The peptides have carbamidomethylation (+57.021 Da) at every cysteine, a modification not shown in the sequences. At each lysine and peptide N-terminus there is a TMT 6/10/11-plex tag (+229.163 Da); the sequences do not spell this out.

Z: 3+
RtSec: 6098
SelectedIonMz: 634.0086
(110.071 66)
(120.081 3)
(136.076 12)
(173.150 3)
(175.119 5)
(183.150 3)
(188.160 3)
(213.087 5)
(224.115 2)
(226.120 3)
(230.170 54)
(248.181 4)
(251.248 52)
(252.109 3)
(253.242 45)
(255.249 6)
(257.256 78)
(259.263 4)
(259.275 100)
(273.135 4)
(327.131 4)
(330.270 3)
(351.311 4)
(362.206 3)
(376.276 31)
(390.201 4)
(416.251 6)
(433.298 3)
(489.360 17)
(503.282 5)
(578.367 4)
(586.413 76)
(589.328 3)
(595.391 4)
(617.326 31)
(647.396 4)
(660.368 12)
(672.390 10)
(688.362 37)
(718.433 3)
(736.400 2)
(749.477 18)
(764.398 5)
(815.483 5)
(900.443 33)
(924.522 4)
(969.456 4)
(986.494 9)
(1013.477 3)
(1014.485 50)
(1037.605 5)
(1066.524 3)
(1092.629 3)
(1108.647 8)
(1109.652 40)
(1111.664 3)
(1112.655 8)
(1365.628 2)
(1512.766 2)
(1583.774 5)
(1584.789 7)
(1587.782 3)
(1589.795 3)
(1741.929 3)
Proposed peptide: WSNAPDNHYPLK, very strong
Modifications: only the fixed ones
Chemical formula: C82[13C]8H132N20[15N]2O23
Intensity explained: 50%
Cleavages seen: 10 of 11
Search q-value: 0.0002
Order not fixed by the main ion series: P5-D6
Marked peaks:
H immonium: 110.071
Y immonium: 136.076
internal PD: 213.087
internal NH-CO: 224.115
whole tag: 230.170
internal NH: 252.109
internal PDN: 327.131
y1: 376.276
b1: 416.251
y2: 489.360
b2: 503.282
y3: 586.413
a3: 589.328
b3: 617.326
a4: 660.368
b4: 688.362
y4: 749.477
b6: 900.443
a7: 986.494
b7: 1014.485

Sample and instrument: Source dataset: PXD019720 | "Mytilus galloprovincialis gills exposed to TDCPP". Sample from Mytilus galloprovincialis. Experimental condition: run type: fraction series; material: gills; mixed conditions: control, solvent control (acetone) and TDCPP 10 µg/L at 7 and 28 days; extract: high pH reversed-phase peptide fraction; fraction: fraction 7. The digestion used trypsin. Instrument of acquisition: LTQ Orbitrap Elite.